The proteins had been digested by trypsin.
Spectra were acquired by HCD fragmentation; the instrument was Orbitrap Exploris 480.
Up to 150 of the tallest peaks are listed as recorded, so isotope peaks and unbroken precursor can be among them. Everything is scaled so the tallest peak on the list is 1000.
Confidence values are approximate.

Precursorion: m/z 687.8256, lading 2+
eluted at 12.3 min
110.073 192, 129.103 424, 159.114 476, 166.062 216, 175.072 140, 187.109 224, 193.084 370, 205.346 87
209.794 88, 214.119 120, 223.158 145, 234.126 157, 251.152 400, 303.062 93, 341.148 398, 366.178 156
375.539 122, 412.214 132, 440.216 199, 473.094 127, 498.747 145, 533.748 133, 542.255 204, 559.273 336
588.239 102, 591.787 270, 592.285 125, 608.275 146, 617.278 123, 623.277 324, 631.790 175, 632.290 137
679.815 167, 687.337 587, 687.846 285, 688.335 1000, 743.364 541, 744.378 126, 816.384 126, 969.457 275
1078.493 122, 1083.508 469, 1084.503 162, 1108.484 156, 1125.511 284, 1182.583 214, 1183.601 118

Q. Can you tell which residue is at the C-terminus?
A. It is serine (S).

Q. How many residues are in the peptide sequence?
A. 13 residues long.

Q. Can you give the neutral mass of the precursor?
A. The neutral mass is 1373.637 Da, from (m/z − 1.00728) × 2.

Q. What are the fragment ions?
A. b7 743.364, a2 159.114, b10 1083.508, internal PEN 341.148, y2 193.084, b5 559.273, b9 969.457, b11++ 591.787, b2 187.109, b11 1182.583, b10++ 542.255, internal PENV 440.216, b10 13C 1084.503, y2-H2O 175.072, b10-NH3++ 533.748, y8 816.384, b11++ 13C 592.285, internal NV 214.119

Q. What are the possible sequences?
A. SVKEDPSPENVSS (0.99)